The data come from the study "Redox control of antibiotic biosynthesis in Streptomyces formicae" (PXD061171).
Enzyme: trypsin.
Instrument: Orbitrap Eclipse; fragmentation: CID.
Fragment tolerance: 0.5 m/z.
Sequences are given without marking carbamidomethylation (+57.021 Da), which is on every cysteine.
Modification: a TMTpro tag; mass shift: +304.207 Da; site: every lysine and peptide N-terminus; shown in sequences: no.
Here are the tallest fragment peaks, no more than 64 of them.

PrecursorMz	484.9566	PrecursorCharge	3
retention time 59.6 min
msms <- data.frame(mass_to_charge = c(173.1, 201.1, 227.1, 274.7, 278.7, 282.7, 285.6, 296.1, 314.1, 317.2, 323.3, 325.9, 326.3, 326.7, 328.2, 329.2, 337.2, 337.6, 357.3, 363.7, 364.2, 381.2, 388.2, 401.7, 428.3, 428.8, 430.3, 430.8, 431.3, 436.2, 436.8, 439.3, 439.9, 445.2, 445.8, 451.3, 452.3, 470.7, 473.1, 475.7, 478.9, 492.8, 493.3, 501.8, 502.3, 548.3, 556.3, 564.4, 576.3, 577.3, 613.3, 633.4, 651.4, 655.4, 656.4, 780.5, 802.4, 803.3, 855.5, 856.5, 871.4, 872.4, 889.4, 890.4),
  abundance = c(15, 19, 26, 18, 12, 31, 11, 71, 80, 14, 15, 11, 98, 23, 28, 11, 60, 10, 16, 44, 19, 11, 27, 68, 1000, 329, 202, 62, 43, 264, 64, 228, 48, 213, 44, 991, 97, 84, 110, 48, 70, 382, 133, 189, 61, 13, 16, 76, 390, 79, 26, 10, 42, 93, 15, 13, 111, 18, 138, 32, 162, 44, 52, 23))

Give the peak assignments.
y1	451.3
y2	564.4
y2^2	282.7
y3	651.4
y3^2	326.3
y5^2	439.3
b3	576.3
b4^2	337.2
b5	802.4
b5^2	401.7
b6	889.4
b6^2	445.2
b7^2	501.8
y5-H2O^2	430.3
b4-H2O	655.4
b4-H2O^2	328.2
b6-H2O	871.4
b6-H2O^2	436.2
b7-H2O^2	492.8
y1 isotope	452.3
b3 isotope	577.3
b4-H2O isotope	656.4
b5 isotope	803.3
b6-H2O isotope	872.4
b6 isotope	890.4

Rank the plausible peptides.
GDVPESLK (prob. 0.99)

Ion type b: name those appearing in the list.
b3, b4, b5, b6 and b7.